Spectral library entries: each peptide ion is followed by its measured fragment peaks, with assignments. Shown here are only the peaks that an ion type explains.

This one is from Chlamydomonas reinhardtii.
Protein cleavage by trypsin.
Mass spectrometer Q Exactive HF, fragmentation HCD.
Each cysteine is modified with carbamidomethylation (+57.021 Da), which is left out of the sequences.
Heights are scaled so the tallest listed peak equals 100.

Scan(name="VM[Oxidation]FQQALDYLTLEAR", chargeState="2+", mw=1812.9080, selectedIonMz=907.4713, mz_array=[136.076, 158.093, 175.119, 183.114, 246.157, 247.110, 865.476, 980.509, 1093.573, 1164.616, 1275.661], intensity_array=[28, 20, 100, 18, 33, 66, 60, 18, 20, 26, 18], annotation=["imm Y", "y1-NH3", "y1", "b2-CH4SO", "y2", "b2", "y7", "y8", "y9", "y10", "y11-NH3"])
Reliability: confident

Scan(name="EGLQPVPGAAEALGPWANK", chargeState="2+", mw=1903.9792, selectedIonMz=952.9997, mz_array=[147.113, 159.091, 169.060, 187.072, 226.117, 242.150, 254.150, 261.157, 282.145, 297.155, 299.172, 300.154, 315.164, 325.187, 332.193, 410.203, 426.198, 507.253, 508.244, 525.273, 615.328, 672.341, 856.459, 888.461, 1281.658], intensity_array=[43, 23, 37, 91, 100, 53, 50, 36, 57, 45, 29, 39, 21, 36, 21, 21, 39, 27, 23, 30, 38, 97, 29, 22, 69], annotation=["y1", "imm W", "b2-H2O", "b2", "internal PGA", "internal ALG", "internal VPG", "y2", "b3-H2O", "internal PGAA", "internal GLQ", "b3", "y3-NH3", "internal QPV", "y3", "b4-H2O", "internal PGAAE", "b5-H2O", "b5-NH3", "b5", "y5", "y6", "y8", "y18++", "y13"])
Reliability: confident

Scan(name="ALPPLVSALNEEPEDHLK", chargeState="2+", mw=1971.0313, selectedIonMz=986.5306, mz_array=[147.113, 157.134, 167.118, 185.129, 260.197, 308.196, 310.212, 342.130, 366.178, 397.257, 407.265, 479.189, 494.296, 512.285, 565.336, 592.276, 678.422, 720.367, 738.376, 849.405, 867.422, 894.472, 894.966, 996.471, 1110.505, 1223.593, 1294.635, 1363.644, 1381.663, 1480.729, 1690.865, 1691.867], intensity_array=[17, 36, 15, 29, 12, 100, 34, 52, 15, 59, 91, 15, 12, 28, 13, 14, 22, 14, 93, 13, 16, 32, 49, 12, 23, 22, 15, 16, 47, 20, 18, 26], annotation=["y1", "a2", "b2-H2O", "b2", "y2", "internal LPP", "internal PLV", "internal PED", "internal DHL", "y3", "internal PPLV", "internal PEDH", "internal PPLVS", "y4", "internal PPLVSA", "internal PEDHL", "b7", "y6-H2O", "y6", "y7-H2O", "y7", "y16++", "y16++ isotope", "y8", "y9", "y10", "y11", "y12-H2O", "y12", "y13", "y15", "y15 isotope"])
Reliability: confident

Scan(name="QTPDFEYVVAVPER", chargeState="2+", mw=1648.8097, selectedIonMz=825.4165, mz_array=[120.081, 136.076, 158.092, 175.119, 202.118, 212.103, 213.086, 268.166, 270.180, 326.172, 360.156, 384.189, 401.214, 425.165, 489.197, 571.322, 670.390, 769.456, 932.515, 1208.624, 1420.712], intensity_array=[43, 32, 12, 100, 15, 25, 77, 45, 13, 16, 24, 35, 46, 13, 26, 26, 21, 27, 35, 25, 36], annotation=["imm F", "imm Y", "y1-NH3", "y1", "a2", "b2-H2O", "b2-NH3", "internal AVP", "internal VVA", "internal VPE", "internal PDF", "y3-NH3", "y3", "b4-NH3", "internal PDFE", "y5", "y6", "y7", "y8", "y10", "y12"])
Reliability: confident

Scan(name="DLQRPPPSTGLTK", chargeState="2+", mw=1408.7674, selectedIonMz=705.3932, mz_array=[101.072, 101.108, 112.087, 129.102, 130.087, 143.118, 147.113, 171.112, 187.144, 195.113, 201.123, 215.139, 229.118, 230.150, 248.161, 285.165, 357.179, 398.250, 418.268, 485.286, 513.279, 519.315, 553.297, 703.392, 800.451, 879.487, 891.465, 897.507, 1021.536, 1049.538, 1134.628, 1162.611], intensity_array=[26, 9, 18, 100, 67, 8, 83, 6, 14, 9, 60, 9, 20, 21, 81, 9, 8, 9, 12, 8, 70, 7, 8, 7, 10, 7, 12, 16, 20, 59, 65, 14], annotation=["imm Q", "imm K", "imm R-NH3", "y1-H2O", "y1-NH3", "internal GL-CO", "y1", "internal GL", "internal LT-CO", "internal PP", "a2", "internal LT", "b2", "y2-H2O", "y2", "internal QR", "b3", "internal LQR", "y4", "a4", "b4", "y5", "internal PPSTGL", "y7", "y8", "y9-H2O", "b8", "y9", "a10", "b10", "a11", "b11"])
Reliability: confident

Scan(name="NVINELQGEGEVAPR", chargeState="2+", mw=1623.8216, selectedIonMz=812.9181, mz_array=[157.107, 158.092, 175.119, 186.123, 214.118, 244.093, 255.146, 272.172, 326.181, 327.203, 357.177, 456.248, 628.339, 1055.549, 1184.587], intensity_array=[13, 16, 90, 100, 53, 23, 18, 38, 11, 15, 21, 9, 12, 18, 17], annotation=["y1-H2O", "y1-NH3", "y1", "a2", "b2", "internal GEG", "y2-NH3", "y2", "y3-NH3", "b3", "internal INE", "internal VINE", "y6", "y10", "y11"])
Reliability: confident